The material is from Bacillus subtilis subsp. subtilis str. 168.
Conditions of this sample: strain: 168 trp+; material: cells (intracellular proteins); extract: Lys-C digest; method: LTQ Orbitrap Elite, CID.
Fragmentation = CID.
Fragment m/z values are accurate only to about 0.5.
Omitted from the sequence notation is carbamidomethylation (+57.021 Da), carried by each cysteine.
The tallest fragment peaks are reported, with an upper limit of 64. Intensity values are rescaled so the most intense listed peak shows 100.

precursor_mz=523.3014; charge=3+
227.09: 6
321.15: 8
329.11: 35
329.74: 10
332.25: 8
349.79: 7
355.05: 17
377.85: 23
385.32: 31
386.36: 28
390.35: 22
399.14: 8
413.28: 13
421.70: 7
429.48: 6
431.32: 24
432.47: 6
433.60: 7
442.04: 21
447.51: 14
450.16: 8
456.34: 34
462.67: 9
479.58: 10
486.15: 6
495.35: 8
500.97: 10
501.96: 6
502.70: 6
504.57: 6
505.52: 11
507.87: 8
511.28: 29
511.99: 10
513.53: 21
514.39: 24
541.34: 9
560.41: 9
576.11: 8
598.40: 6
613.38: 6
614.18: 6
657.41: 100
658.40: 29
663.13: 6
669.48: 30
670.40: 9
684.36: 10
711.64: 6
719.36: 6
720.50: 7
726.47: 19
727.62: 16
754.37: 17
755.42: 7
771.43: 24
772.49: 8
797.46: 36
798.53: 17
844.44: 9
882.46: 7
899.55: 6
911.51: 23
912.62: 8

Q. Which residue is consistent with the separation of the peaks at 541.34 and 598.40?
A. Gap: 57.06 | Match: glycine (G) | Residue mass: 57.02

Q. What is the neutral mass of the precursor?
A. The m/z less the proton mass (1.00728), all multiplied by 3, is 1566.882 Da.

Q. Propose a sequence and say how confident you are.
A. LTRGLGAGANPEVGKK
Conf.: 0.99
Other possibilities: none

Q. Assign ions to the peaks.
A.
y6++	329.11
y3	332.25
b9-H2O++	390.35
y8++	421.70
y4	431.32
y4 M+1	432.47
y9++	450.16
b10++	456.34
y11++	514.39
b5	541.34
y5 or b12-H2O++	560.41
b6	598.40
y6	657.41
y6 M+1	658.40
b7	669.48
b7 M+1	670.40
b15++	711.64
b8	726.47
y7-NH3	754.37
y7-NH3 M+1	755.42
y7	771.43
y7 M+1	772.49
b9	797.46
b9 M+1	798.53
y9-NH3	882.46
y9	899.55
b10	911.51
b10 M+1	912.62

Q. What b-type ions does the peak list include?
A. b5, b6, b7, b8, b9, b10 and b15.

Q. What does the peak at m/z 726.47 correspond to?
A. m/z 726.47 is due to b8, that is, the first 8 residues (LTRGLGAG), charge 1+.

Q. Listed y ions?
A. y3, y4, y6, y7, y8, y9 and y11.

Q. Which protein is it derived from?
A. Cell division protein FtsZ (ftsZ, P17865), residues 65 to 80.